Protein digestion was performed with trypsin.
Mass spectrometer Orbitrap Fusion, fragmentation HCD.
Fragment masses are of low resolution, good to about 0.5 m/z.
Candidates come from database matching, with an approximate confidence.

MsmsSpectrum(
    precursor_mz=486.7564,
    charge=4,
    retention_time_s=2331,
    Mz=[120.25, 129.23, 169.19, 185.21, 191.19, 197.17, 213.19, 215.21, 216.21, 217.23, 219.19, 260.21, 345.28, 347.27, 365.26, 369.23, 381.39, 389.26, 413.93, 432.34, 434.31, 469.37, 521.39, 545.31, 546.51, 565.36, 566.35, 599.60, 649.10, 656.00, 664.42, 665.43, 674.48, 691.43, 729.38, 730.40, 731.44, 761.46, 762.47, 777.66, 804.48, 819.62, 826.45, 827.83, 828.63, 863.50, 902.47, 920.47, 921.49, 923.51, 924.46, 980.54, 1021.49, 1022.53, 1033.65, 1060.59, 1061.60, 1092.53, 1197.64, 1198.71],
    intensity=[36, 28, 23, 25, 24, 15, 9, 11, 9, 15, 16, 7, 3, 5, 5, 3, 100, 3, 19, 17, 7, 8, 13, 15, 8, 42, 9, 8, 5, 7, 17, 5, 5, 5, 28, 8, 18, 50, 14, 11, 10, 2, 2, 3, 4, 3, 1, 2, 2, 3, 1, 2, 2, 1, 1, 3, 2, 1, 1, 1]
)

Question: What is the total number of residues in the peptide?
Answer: It has 19 residues.

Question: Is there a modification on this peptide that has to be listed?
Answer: None.

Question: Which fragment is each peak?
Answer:
260.21,y2 +KL
347.27,y3 +S
434.31,y4 +S
521.39,y5 +S
691.43,y7 +GL
923.51,y9 +MT
1060.59,y10 +H
1197.64,y11 +H
649.10,y12^2+ +V
777.66,y15^2+ +GSL
827.83,y16^2+ +T
863.50,y17^2+ +A
219.19,b2 +FA
1021.49,b10
656.00,b13^2+ +MTG
674.48,y7-17
729.38,b8-18
191.19,a2
120.25,imm. F
730.40,b8-18 iso1
924.46,y9 iso1
1061.60,y10 iso1

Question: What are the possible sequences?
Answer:
* FAATGSLVHHMTGLSSSKL [very high]

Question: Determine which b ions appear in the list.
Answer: b2, b10 and b13.